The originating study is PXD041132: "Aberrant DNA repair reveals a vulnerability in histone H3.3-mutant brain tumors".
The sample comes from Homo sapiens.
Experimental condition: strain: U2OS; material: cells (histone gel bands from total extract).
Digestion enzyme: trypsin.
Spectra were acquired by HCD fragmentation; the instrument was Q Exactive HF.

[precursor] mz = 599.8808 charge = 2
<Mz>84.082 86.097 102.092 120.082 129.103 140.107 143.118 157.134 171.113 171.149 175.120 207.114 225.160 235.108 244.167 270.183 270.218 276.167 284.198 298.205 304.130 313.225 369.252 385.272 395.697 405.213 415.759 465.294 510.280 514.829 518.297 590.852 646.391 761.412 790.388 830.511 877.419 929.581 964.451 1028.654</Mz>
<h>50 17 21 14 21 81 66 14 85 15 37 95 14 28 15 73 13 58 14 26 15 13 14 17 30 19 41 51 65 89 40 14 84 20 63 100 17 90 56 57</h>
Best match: AVVVK[Propionyl]KIETR
Estimated confidence: good, 90%
Calculated monoisotopic mass: 1197.7445 Da; Backbone bonds with an ion: 8 of 9; Protein: Keratin, type II cytoskeletal 8 (KRT8, P05787); Location: 460-469; Organism: Homo sapiens; Neutral mass: 1197.747 Da
Marked peaks: y1 +R (175.120), y2 +T (276.167), y3 +E (405.213), y4 +I (518.297), y5 +K (646.391), y6 +K[Propionyl] (830.511), y6 2+ (415.759), y7 +V (929.581), y7 2+ (465.294), y8 +V (1028.654), y8 2+ (514.829), b2 +AV (171.113), b3 +V (270.183), b4 +V (369.252), a2 (143.118), internal VK[Propionyl] (284.198), internal K[Propionyl]K (313.225), imm(K-NH3) (84.082), imm(L/I) (86.097)